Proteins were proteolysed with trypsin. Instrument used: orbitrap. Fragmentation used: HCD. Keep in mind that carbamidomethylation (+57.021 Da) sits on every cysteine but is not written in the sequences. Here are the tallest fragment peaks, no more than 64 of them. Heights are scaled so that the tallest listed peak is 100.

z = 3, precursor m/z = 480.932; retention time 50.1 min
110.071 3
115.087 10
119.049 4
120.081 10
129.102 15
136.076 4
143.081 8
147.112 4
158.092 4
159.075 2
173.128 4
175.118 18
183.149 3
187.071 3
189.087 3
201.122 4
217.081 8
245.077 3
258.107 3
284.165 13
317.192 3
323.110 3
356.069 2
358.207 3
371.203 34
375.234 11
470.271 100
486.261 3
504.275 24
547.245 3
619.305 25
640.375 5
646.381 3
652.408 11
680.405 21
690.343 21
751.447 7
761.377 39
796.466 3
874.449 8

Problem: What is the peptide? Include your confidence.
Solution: RVDVPIAADESIR (99%)

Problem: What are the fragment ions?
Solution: y1 +R (175.118); y3 +SI (375.234); y4 +E (504.275); y5 +D (619.305); y6 +A (690.343); y7 +A (761.377); y8 +I (874.449); y9++ +P (486.261); b3 +RVD (371.203); b4 +V (470.271); b5++ +P (284.165); b6 +I (680.405); b7 +A (751.447); y1-NH3 (158.092); y3-NH3 (358.207); b2-NH3++ (120.081); a6 (652.408); internal AA-CO (115.087); internal AA (143.081); internal AD-CO (159.075); internal SI-CO (173.128); internal AD (187.071); internal ES-CO (189.087); internal SI (201.122); internal ES (217.081); internal DE (245.077); internal AAD (258.107)

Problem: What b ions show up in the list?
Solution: b3, b4, b5, b6 and b7.

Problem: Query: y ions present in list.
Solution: y1, y3, y4, y5, y6, y7, y8 and y9.